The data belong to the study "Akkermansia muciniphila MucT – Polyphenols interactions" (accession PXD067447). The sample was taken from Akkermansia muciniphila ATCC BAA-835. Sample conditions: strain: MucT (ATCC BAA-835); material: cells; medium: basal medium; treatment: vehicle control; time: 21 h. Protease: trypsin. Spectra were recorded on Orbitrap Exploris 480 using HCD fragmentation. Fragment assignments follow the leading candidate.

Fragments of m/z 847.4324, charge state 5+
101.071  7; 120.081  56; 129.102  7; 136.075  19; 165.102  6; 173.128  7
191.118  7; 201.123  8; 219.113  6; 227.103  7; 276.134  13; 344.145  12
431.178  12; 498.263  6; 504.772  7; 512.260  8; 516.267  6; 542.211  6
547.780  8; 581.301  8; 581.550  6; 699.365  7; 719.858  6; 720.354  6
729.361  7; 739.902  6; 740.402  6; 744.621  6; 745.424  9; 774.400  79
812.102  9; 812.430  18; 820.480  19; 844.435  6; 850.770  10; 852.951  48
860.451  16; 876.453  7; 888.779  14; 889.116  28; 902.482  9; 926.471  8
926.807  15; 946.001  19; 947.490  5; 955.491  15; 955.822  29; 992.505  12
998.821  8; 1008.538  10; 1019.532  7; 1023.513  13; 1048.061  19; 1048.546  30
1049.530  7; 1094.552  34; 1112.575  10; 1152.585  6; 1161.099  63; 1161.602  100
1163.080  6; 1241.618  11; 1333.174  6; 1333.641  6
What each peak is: y9 at 1008.538; y9^2 at 504.772; y13^2 at 739.902; y15^2 +PE at 852.951; y16^2 +V at 902.482; y17^2 +S at 946.001; y18^2 +F at 1019.532; y20^2 +EG at 1112.575; y21^2 +P at 1161.099; y21^3 at 774.400; y24^3 +DDL at 888.779; y25^3 +L at 926.471; y26^3 +S at 955.491; b2 +FA at 219.113; b3 +G at 276.134; b7 at 745.424; b8 +D at 860.451; b9 +Y at 1023.513; b9^2 at 512.260; b10 +A at 1094.552; b10^2 at 547.780; b11 +F at 1241.618; y15-17^2 at 844.435; y21-17^2 at 1152.585; b13-18^2 at 719.858; b13-17^2 at 720.354; a2 at 191.118; internal-SL-28 at 173.128; internal-SL at 201.123; internal-PE at 227.103; internal-EVD at 344.145; internal-SLDD at 431.178; immonium Q at 101.071; immonium F at 120.081; immonium Y at 136.075; y13^2 13C at 740.402; y24^3 13C at 889.116; y25^3 13C at 926.807; y26^3 13C at 955.822; y21^2 13C at 1161.602
Best candidate: FAGKIEVDYAFQSLDDLPEGFSVPEGREKPWGTAHALR (very likely)
Chemical formula: C193H286N50O58
Bond coverage: 18 of 37
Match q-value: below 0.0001
Source protein: Nucleotidyl transferase domain-containing protein (Amuc_0031, B2UL89)
Order not fixed by the main ion series: F1-A2, K4-V7, D15-L17, E19-G20, P24-E25, G26-K29, P30-R38